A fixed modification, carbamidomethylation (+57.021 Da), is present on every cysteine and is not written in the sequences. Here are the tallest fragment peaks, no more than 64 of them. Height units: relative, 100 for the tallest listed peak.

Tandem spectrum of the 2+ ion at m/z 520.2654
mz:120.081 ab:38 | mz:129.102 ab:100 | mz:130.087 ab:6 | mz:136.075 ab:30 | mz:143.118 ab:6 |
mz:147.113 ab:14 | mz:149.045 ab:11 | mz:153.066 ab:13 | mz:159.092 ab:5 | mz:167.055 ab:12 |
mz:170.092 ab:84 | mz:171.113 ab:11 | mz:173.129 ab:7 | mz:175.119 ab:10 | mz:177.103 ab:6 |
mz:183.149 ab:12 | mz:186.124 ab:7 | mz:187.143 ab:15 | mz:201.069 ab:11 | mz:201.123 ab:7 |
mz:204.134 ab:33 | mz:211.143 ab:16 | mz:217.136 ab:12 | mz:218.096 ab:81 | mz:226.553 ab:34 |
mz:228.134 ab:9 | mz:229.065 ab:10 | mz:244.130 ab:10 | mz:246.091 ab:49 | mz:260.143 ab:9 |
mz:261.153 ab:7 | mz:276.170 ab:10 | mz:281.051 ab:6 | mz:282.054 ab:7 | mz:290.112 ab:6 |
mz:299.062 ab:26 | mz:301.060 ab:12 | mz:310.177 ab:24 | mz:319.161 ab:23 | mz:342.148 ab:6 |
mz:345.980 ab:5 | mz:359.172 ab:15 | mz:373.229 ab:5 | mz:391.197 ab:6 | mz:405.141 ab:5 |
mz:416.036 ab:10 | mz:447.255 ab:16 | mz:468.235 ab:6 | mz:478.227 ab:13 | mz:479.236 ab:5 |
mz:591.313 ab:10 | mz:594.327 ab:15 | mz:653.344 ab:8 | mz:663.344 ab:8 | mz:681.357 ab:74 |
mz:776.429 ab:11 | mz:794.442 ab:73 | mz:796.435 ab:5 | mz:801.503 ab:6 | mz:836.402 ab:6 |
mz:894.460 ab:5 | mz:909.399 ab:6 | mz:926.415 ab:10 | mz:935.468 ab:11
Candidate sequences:
1. NMLSFKDGK, 0.99
Monoisotopic mass: 1038.5168 Da | Precursor error: -0.5 ppm | Matched intensity: 57% | Backbone bonds with an ion: 7 of 8 | Organism: Fervidobacterium pennivorans
Peak labels:
immonium F: 120.081
y1-18: 129.102
y1-17: 130.087
y1: 147.113
int LS-28: 173.129
y2-18: 186.124
int LS: 201.123
y2: 204.134
a2: 218.096
b2-17: 229.065
int KD: 244.130
b2: 246.091
int FK: 276.170
y3: 319.161
b3-17: 342.148
b3: 359.172
int FKD: 391.197
y4: 447.255
int SFKD: 478.227
int MLSF: 479.236
y5: 594.327
y6-18: 663.344
y6: 681.357
y7-18: 776.429
y7: 794.442
b7: 836.402

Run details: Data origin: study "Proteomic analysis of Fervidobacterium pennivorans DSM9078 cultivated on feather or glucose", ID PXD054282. The sample comes from Fervidobacterium pennivorans DSM 9078. Conditions of this sample: strain: DSM 9078; genome: CP003260. Proteins were proteolysed with trypsin. Acquired on Orbitrap Exploris 480.